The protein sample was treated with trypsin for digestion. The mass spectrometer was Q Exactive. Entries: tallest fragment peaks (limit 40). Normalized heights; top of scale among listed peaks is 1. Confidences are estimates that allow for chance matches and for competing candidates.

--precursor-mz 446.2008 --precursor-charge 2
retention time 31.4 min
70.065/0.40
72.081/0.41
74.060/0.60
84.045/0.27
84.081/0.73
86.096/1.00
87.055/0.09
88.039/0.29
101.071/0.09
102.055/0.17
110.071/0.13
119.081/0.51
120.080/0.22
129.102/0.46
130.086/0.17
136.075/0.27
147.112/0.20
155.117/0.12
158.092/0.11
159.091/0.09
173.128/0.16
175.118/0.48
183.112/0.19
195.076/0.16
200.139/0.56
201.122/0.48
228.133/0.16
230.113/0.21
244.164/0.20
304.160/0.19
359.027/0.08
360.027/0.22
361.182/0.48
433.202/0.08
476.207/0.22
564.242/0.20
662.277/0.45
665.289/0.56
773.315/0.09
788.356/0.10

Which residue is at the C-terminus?
Arginine (R)

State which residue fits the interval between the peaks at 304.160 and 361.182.
A gap of 57.022 fits glycine (G), residue mass 57.021.

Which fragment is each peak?
74.06 = a1; 84.05 = imm. E-H2O; 88.04 = imm. D; 101.07 = imm. Q; 102.06 = imm. E; 158.09 = y1-NH3; 159.09 = imm. W; 175.12 = y1; 230.11 = b2; 304.16 = y2; 361.18 = y3; 476.21 = y4; 773.32 = y6-NH3

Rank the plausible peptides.
TQWDGER
Estimated confidence: confident

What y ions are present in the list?
y1, y2, y3 and y4.